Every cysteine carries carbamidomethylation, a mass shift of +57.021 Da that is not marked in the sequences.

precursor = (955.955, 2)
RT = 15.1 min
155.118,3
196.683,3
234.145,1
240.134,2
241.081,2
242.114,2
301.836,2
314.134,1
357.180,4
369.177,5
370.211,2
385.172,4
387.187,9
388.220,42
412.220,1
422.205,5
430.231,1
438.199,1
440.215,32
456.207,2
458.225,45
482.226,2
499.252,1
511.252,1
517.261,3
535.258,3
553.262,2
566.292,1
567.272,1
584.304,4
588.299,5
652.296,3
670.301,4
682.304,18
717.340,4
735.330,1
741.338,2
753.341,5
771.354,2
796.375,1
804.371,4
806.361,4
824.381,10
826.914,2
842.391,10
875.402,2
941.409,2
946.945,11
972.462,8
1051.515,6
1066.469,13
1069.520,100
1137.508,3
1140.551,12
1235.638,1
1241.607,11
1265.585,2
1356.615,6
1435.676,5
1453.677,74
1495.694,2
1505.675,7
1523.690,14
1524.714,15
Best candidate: EEKAPDTAPPASEAEPGSK (almost certain)
Calculated monoisotopic mass: 1909.8905 Da | Explained intensity: 86% | Bonds covered: 15 of 18 | Organism: Sordaria macrospora | Neutral mass: 1909.895 Da
Explained peaks: {"234.145": "y2", "388.220": "y4", "517.261": "y5", "588.299": "y6", "717.340": "y7", "804.371": "y8", "875.402": "y9", "972.462": "y10", "1069.520": "y11", "535.258": "y11++", "1140.551": "y12", "1241.607": "y13", "1356.615": "y14", "1453.677": "y15", "1524.714": "y16", "826.914": "y17++", "387.187": "b3", "458.225": "b4", "670.301": "b6", "771.354": "b7", "842.391": "b8", "1523.690": "b15", "370.211": "y4-H2O", "499.252": "y5-H2O", "1051.515": "y11-H2O", "1435.676": "y15-H2O", "241.081": "b2-H2O", "369.177": "b3-H2O", "440.215": "b4-H2O", "652.296": "b6-H2O", "753.341": "b7-H2O", "824.381": "b8-H2O", "1505.675": "b15-H2O", "430.231": "a4", "1495.694": "a15", "946.945": "prec-H2O++", "242.114": "int(PGS)", "314.134": "int(PDT)", "385.172": "int(APDT)", "412.220": "int(KAPD)", "456.207": "int(PASEA)", "482.226": "int(PDTAP)", "553.262": "int(PPASEA)"}

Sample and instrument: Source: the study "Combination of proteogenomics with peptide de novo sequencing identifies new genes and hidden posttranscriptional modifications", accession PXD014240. organism=Sordaria macrospora. Sample conditions: strain: R19027 (wild type); genotype: wild type; genome: PRJNA391581; material: mycelium; time: 7 days; medium: BMM liquid medium; method: trypsin digestion, pH 8. Digested with trypsin.